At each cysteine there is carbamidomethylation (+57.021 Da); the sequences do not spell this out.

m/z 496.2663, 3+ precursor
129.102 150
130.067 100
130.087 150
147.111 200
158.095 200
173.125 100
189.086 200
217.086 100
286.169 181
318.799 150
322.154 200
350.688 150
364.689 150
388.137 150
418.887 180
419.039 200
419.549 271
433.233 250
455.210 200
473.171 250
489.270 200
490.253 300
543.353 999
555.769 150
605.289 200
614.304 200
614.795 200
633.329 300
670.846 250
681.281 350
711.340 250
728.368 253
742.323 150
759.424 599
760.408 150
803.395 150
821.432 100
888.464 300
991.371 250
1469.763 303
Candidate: KRNEAESEPSVLK, highly likely, 90%
Modifications: none; Chemical formula: C62H107N19O23; Theoretical neutral mass: 1485.7787 Da; Matched intensity: 42%; Bonds covered: 5 of 12; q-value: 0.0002; Protein match: Beta-galactosidase (CEY00_Acc12936, A0A2R6QUL1); Location: 423-435; Protein's organism: Actinidia chinensis; Neutral mass: 1485.777 Da; Residues the ladder does not order: K1-A5, S7-E8, P9-V11
Marked peaks: 543.35 -> y5, 759.42 -> y7, 888.46 -> y8, 728.37 -> b6, 670.85 -> b12 2+, 711.34 -> b6-NH3, 147.11 -> y1, 605.29 -> b11-H2O 2+, 614.30 -> b11 2+, 129.10 -> y1-H2O, 130.09 -> y1-NH3, 364.69 -> b6 2+, 555.77 -> b10-H2O 2+

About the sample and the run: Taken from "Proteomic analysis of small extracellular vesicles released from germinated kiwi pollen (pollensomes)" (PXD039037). Sample organism: Actinidia chinensis. The sample: material: extracellular vesicles from pollen; treatment: germinated pollen; medium: germination medium (10% sucrose, boric acid, calcium nitrate). Proteins were subjected to digestion with trypsin. The measurements were made on TripleTOF 6600.